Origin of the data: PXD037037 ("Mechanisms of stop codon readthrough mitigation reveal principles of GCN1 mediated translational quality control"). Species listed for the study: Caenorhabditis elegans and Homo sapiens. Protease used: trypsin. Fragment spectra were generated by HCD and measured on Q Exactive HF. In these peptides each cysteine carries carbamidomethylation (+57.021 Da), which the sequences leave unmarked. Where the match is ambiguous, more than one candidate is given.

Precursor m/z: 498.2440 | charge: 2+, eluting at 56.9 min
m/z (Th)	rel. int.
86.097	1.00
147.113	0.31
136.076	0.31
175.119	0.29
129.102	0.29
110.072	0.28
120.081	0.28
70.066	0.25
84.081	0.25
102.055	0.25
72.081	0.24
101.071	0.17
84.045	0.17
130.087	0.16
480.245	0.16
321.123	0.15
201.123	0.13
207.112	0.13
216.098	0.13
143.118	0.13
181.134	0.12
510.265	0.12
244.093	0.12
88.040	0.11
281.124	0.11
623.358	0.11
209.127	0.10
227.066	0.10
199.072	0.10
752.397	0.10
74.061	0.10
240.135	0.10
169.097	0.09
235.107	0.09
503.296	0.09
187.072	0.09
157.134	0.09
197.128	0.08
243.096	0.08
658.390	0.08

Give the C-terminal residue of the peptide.
R, arginine.

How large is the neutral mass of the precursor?
Multiplying (m/z − 1.00728) by 2 gives a neutral mass of 994.473 Da.

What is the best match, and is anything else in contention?
NEELTSFR
How sure: 0.99

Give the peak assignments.
| m/z | ion |
|---|---|
| 175.12 | y1 |
| 510.27 | y4 |
| 623.36 | y5 |
| 752.40 | y6 |
| 244.09 | b2 |
| 227.07 | b2-17 |
| 216.10 | a2 |
| 74.06 | imm(T) |
| 84.05 | imm(E-18) |
| 86.10 | imm(L/I) |
| 102.06 | imm(E) |
| 120.08 | imm(F) |

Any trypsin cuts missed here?
Zero missed sites.

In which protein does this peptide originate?
Phorbol-ester/DAG-type domain-containing protein (citk-2, Q21025, Caenorhabditis elegans), residues 183 to 190.